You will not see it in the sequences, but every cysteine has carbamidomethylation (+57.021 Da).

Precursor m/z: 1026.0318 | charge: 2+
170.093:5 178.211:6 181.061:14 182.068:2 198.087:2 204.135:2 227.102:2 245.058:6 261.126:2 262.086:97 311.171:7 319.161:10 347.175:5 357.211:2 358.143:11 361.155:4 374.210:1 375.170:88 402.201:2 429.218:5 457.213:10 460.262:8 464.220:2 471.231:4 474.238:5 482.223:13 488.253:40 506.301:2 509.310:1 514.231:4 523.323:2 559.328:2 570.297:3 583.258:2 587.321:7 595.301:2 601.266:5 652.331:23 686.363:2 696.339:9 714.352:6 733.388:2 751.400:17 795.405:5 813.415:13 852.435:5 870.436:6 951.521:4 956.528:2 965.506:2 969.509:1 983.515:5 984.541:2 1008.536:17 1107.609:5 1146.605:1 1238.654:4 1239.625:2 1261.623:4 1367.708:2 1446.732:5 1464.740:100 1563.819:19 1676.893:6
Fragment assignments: 204.14 is y2; 319.16 is y3; 482.22 is y4; 595.30 is y5; 652.33 is y6; 751.40 is y7; 951.52 is y9; 1008.54 is y10; 1107.61 is y11; 1238.65 is y12; 1464.74 is y14; 1563.82 is y15; 1676.89 is y16; 262.09 is b2; 375.17 is b3; 488.25 is b4; 587.32 is b5; 813.42 is b7; 1446.73 is y14-H2O; 198.09 is b2-CH4SO; 245.06 is b2-NH3; 311.17 is b3-CH4SO; 358.14 is b3-NH3; 471.23 is b4-NH3; 523.32 is b5-CH4SO; 570.30 is b5-NH3; 795.41 is b7-H2O; 347.18 is a3; 460.26 is a4; 559.33 is a5; 227.10 is internal PE; 261.13 is internal M[Oxidation]I; 357.21 is internal VGSI; 374.21 is internal M[Oxidation]II; 457.21 is internal VPEM; 514.23 is internal PEMVG; 601.27 is internal PEMVGS
Plausible peptides:
  NM[Oxidation]IIVPEMVGSIVGIYN[Deamidated]GK (confidence 99%)
Modified residues: oxidation on M2 and deamidation on N17 | Formula: C91H151N21O28S2 | Calculated monoisotopic mass: 2050.0479 Da | Share of listed intensity explained: 85% | Backbone bonds with an ion: 14 of 18 | Protein match: 40S ribosomal protein S15 (LOC118274406, Q962R4) | Residues: 84-102 | Organism: Spodoptera frugiperda | Neutral mass: 2050.049 Da | Stretches of unproven order: N1-M2, P6-E7, S11-I12, G18-K19

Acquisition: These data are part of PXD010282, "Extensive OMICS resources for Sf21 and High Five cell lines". Species listed for the study: Spodoptera frugiperda and Trichoplusia ni. Peptides were generated by digestion with trypsin. Peaks come from MaxQuant's processed lists, in which most multiply charged fragments are given as 1+.